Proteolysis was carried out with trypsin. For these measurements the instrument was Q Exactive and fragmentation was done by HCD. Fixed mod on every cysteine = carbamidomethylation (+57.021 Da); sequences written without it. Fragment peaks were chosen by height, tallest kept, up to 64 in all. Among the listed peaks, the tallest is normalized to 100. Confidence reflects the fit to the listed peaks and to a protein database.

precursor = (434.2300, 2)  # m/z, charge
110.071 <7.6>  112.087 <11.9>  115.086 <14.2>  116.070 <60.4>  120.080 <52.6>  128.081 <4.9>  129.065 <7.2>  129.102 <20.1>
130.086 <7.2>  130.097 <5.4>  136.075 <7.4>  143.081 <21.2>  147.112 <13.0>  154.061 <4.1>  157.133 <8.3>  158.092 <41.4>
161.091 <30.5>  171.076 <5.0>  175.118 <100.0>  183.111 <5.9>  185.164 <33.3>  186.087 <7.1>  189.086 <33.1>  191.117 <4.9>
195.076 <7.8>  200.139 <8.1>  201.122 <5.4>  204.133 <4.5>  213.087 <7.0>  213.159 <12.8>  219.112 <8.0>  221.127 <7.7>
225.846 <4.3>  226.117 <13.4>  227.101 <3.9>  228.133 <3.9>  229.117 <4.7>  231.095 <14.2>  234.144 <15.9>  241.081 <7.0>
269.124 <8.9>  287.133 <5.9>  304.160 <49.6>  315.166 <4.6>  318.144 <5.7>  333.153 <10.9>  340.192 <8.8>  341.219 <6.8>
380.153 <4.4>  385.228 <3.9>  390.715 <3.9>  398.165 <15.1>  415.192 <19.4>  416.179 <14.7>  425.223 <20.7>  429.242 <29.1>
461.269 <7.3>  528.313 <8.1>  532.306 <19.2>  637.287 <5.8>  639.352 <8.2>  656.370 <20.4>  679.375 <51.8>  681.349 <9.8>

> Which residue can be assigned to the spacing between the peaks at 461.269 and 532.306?
The difference is 71.037, which corresponds to alanine (A), residue mass 71.037.

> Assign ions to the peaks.
m/z 147.112: y1 +K
m/z 234.144: y2 +S
m/z 461.269: y4 +NI
m/z 532.306: y5 +A
m/z 679.375: y6 +F
m/z 340.192: y6 2+
m/z 390.715: y7 2+ +T
m/z 189.086: b2 +ST
m/z 129.102: y1-H2O
m/z 130.086: y1-NH3
m/z 171.076: b2-H2O
m/z 318.144: b3-H2O
m/z 161.091: a2
m/z 425.223: precursor-H2O 2+
m/z 315.166: int(NIS)
m/z 333.153: int(FAN)
m/z 120.080: Imm-F

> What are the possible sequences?
* STFANISK, 99%

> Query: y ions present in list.
y1, y2, y4, y5, y6 and y7.

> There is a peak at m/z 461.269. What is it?
Ion y4 is the peak at m/z 461.269: the last 4 residues (NISK), charge 1+.